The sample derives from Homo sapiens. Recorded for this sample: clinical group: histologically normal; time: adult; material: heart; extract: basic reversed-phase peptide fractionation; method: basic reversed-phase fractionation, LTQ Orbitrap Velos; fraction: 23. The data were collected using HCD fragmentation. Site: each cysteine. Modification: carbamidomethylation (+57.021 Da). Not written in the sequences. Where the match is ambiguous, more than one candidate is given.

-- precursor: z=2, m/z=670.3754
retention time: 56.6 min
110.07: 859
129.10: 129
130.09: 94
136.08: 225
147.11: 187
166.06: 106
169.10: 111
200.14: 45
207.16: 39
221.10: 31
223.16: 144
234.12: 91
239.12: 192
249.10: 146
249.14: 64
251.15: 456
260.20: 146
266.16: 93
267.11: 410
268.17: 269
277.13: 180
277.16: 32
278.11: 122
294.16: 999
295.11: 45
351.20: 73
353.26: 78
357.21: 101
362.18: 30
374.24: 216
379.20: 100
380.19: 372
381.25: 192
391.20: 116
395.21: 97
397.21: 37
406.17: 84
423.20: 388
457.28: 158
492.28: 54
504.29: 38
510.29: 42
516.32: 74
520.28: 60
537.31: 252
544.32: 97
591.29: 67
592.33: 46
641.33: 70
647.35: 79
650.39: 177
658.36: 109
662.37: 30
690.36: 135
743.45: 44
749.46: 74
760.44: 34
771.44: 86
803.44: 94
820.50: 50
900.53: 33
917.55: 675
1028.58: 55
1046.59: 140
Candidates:
1) (carb)-LHEPAVLYNLK | 99%
Modifications: carbamylation on the N-terminus | Elemental formula: C62H98N16O17 | Monoisotopic mass: 1338.7296 Da | Mass error: +5.0 ppm | Measured neutral mass: 1338.736 Da | Order not shown by the fragments: none
Marked peaks:
294.16: b(2)
110.07: imm H
917.55: y(8)
267.11: HE internal
423.20: b(3)
268.17: PAV internal
537.31: y(4)
136.08: imm Y
374.24: y(3)
381.25: PAVL internal
239.12: HE-CO internal
147.11: y(1)
650.39: y(5)
260.20: y(2)
249.10: HE-H2O internal
1046.59: y(9)
690.36: b(6)
129.10: a(1)
278.11: YN internal
391.20: LYN internal
169.10: PA internal
658.36: PAVLYN internal
357.21: y(3)-NH3
544.32: PAVLY internal
395.21: a(3)
130.09: y(1)-NH3
803.44: b(7)
266.16: a(2)
749.46: y(6)
591.29: b(5)
520.28: y(4)-NH3
1028.58: y(9)-H2O
820.50: y(7)
592.33: y(10)++
504.29: LYNL internal
397.21: EPAV internal
277.16: LY internal
662.37: a(6)